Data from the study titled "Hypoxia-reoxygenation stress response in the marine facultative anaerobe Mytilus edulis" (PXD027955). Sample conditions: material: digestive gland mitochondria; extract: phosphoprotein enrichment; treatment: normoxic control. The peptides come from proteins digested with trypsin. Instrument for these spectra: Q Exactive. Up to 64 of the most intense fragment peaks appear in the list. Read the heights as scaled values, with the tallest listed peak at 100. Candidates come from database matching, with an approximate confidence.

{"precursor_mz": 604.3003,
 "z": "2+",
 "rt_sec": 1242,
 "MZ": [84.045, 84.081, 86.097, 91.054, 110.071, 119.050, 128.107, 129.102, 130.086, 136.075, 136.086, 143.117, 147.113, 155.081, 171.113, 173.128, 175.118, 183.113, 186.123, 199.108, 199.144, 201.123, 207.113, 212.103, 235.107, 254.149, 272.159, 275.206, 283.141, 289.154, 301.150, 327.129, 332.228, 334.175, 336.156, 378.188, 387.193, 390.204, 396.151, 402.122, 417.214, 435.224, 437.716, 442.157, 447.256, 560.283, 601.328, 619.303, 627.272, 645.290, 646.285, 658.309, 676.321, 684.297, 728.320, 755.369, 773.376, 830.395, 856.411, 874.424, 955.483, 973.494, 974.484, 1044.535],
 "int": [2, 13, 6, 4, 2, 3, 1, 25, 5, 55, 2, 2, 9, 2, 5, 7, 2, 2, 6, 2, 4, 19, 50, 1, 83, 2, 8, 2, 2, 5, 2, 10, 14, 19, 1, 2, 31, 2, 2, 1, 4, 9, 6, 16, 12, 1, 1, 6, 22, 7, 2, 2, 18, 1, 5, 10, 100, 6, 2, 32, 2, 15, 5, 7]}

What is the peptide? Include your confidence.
{"YAVTPGGDDGKK": "confident"}

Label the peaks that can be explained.
147.113 (y1); 275.206 (y2); 332.228 (y3); 447.256 (y4); 619.303 (y6); 676.321 (y7); 773.376 (y8); 387.193 (y8^2+); 874.424 (y9); 437.716 (y9^2+); 973.494 (y10); 1044.535 (y11); 235.107 (b2); 334.175 (b3); 435.224 (b4); 129.102 (y1-H2O); 130.086 (y1-NH3); 301.150 (y6-H2O^2+); 658.309 (y7-H2O); 755.369 (y8-H2O); 378.188 (y8-H2O^2+); 856.411 (y9-H2O); 955.483 (y10-H2O); 417.214 (b4-H2O); 207.113 (a2); 143.117 (internal-AV-CO); 155.081 (internal-PG); 171.113 (internal-AV); 173.128 (internal-VT-CO); 183.113 (internal-VT-H2O); 186.123 (internal-GK); 199.108 (internal-TP); 201.123 (internal-VT); 212.103 (internal-PGG); 254.149 (internal-AVT-H2O); 272.159 (internal-AVT); 327.129 (internal-PGGD); 442.157 (internal-PGGDD); 84.081 (imm K-NH3); 136.075 (imm Y)

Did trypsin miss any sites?
1: after K11.

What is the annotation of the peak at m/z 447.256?
The ion y4 gives the peak at m/z 447.256; it corresponds to the last 4 residues (DGKK), charge 1+.

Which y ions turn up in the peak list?
y1, y2, y3, y4, y6, y7, y8, y9, y10 and y11.